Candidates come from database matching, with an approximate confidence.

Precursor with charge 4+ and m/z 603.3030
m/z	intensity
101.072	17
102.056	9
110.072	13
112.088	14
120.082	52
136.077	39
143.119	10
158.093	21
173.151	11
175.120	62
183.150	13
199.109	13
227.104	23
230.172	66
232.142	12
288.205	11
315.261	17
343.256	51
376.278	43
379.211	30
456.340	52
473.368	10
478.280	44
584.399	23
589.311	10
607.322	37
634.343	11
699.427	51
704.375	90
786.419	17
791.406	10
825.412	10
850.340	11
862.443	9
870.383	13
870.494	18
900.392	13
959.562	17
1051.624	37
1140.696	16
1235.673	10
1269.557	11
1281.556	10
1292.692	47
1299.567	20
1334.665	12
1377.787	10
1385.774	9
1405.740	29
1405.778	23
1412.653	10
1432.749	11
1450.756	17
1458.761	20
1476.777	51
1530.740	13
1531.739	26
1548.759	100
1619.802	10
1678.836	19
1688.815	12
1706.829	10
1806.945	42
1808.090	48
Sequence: (+229.16)-LLQDNGQIGAGVDASPEVFGR and a calcium ion in place of two protons (+37.947 Da), position not fixed by the fragments, 90%
From protein: Large ribosomal subunit protein uL4 (rplD, Q0K620); Position in protein: 5-25; Organism: Cupriavidus necator
Peak identities: 101.072 [imm Q]; 102.056 [imm E]; 112.088 [imm R-NH3]; 120.082 [imm F]; 158.093 [y1-NH3+]; 175.120 [y1+]; 199.109 [internal-PE-CO]; 227.104 [internal-PE]; 230.172 [cleaved tag]; 232.142 [y2+]; 315.261 [a1+]; 343.256 [b1+]; 379.211 [y3+]; 456.340 [b2+]; 478.280 [y4+]; 584.399 [b3+]; 589.311 [y5-H2O+]; 607.322 [y5+]; 699.427 [b4+]; 704.375 [y6+]; 791.406 [y7+]; 862.443 [y8+]; 870.494 [b6+]; 1281.556 [y13-H2O+]; 1299.567 [y13+]; 1377.787 [b12-H2O+]; 1412.653 [y14+]; 1530.740 [b13-H2O+]; 1531.739 [b13-NH3+]; 1548.759 [b13+]; 1619.802 [b14+]; 1678.836 [a15+]; 1688.815 [b15-H2O+]; 1706.829 [b15+]

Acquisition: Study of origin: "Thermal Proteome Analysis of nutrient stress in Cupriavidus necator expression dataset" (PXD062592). This sample is of Cupriavidus necator H16 origin. Sample conditions: strain: H16; material: cells. Enzyme: trypsin. The peptides were measured on Q Exactive. Fragments with a clear isotope pattern were recalculated as singly charged ions.